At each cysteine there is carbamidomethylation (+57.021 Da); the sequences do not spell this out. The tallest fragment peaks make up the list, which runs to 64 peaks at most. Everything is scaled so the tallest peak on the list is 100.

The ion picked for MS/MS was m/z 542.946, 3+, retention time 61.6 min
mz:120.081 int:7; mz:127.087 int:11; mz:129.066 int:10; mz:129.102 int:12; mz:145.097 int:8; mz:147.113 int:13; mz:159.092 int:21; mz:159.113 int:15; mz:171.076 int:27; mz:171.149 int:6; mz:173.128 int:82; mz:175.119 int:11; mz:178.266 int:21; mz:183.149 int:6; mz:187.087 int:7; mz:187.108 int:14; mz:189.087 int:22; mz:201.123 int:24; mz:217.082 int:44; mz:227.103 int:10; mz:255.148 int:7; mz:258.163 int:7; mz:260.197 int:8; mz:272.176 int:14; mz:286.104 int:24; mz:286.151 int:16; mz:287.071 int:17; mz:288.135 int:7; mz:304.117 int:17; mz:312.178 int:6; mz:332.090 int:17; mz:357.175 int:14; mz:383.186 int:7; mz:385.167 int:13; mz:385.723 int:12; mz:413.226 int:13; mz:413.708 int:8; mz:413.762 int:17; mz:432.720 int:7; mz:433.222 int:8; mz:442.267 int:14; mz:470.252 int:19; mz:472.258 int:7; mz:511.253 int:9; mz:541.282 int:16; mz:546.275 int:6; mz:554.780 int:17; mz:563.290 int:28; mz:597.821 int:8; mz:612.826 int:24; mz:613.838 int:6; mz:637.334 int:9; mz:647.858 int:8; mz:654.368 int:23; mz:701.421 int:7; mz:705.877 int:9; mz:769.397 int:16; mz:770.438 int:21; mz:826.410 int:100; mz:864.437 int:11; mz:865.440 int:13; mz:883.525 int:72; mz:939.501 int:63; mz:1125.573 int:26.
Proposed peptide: TDSVVWLGDLQTHR
Reliability: 0.99
Modifications: none
Elemental formula: C71H111N21O23
Calculated mass: 1625.8162 Da
Cleavages seen: 12 of 13
Protein: Antigen-presenting glycoprotein CD1d1 (Cd1d1, P11609)
Taxon: Mus musculus
Interpreted peaks: 159.092 -> imm(W) | 159.113 -> SV-CO internal | 175.119 -> y1 | 187.108 -> SV internal | 189.087 -> a2 | 217.082 -> b2 | 286.104 -> b3-H2O | 304.117 -> b3 | 312.178 -> y2 | 357.175 -> DLQ internal | 385.167 -> b4-H2O | 413.226 -> y3 | 413.708 -> y7++ | 470.252 -> y8++ | 472.258 -> SVVW internal | 541.282 -> y4 | 554.780 -> y9-NH3++ | 563.290 -> y9++ | 612.826 -> y10++ | 637.334 -> y5-NH3 | 654.368 -> y5 | 705.877 -> y12++ | 769.397 -> y6 | 826.410 -> y7 | 939.501 -> y8 | 1125.573 -> y9

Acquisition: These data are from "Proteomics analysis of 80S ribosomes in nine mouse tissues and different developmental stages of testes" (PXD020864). This one is from Mus musculus. Experimental condition: material: liver; time: adult; extract: 80S ribosome (monosome) proteins. The digestion used trypsin. Instrument: Orbitrap Fusion Lumos; fragmentation: HCD.